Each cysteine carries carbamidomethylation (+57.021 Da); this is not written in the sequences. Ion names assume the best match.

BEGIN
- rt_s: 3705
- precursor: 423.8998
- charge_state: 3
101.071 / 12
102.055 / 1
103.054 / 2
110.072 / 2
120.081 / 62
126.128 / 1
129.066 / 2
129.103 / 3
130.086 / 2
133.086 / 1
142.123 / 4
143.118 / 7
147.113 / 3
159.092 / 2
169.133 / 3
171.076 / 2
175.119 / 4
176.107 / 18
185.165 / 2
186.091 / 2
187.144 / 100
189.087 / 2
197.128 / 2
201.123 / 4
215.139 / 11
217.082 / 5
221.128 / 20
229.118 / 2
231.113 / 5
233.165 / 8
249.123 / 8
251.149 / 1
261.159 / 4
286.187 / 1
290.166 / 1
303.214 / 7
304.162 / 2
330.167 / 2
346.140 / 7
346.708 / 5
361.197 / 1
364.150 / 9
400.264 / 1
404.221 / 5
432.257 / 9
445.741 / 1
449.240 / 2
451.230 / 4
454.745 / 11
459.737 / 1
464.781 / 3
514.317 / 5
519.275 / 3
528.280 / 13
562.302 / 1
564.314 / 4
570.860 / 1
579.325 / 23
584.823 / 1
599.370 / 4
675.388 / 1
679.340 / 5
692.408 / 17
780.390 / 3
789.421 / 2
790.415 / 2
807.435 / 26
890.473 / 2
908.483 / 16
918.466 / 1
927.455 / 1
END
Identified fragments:
* 102.055 = imm(E)
* 120.081 = imm(F)
* 129.103 = y1-H2O
* 130.086 = y1-NH3
* 147.113 = y1
* 187.144 = a2
* 189.087 = TD-CO internal
* 197.128 = b2-H2O
* 201.123 = DL-CO internal
* 215.139 = b2
* 217.082 = TD internal
* 221.128 = FT-CO internal
* 229.118 = DL internal
* 231.113 = FT-H2O internal
* 233.165 = LF-CO internal
* 249.123 = FT internal
* 261.159 = LF internal
* 286.187 = y2-NH3
* 290.166 = y4 2+
* 303.214 = y2
* 330.167 = TDL internal
* 346.140 = FTD-H2O internal
* 346.708 = y5 2+
* 364.150 = FTD internal
* 404.221 = y6 2+
* 432.257 = y3
* 445.741 = y7-H2O 2+
* 454.745 = y7 2+
* 519.275 = y8-H2O 2+
* 528.280 = y8 2+
* 579.325 = y4
* 584.823 = y9 2+
* 675.388 = y5-NH3
* 692.408 = y5
* 789.421 = y6-H2O
* 790.415 = y6-NH3
* 807.435 = y6
* 890.473 = y7-H2O
* 908.483 = y7
ID: TLFTDLFERK (firm, 99%)
Formula: C59H92N14O17 | Precursor mass error: +0.9 ppm | Explained intensity: 80% | Bond coverage: 9 of 9 | Protein: Casein kinase I isoform gamma-1 (Csnk1g1, Q8BTH8) | Residues: 309-318 | Organism: Mus musculus

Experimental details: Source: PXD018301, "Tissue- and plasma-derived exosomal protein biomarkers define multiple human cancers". Species listed for the study: Homo sapiens and Mus musculus. Sample conditions: strain: 4T1 (breast cancer cell line); material: exosomes from cell culture supernatant; extract: sequential ultracentrifugation, tryptic digest. Digestion: trypsin. Fragmentation = HCD.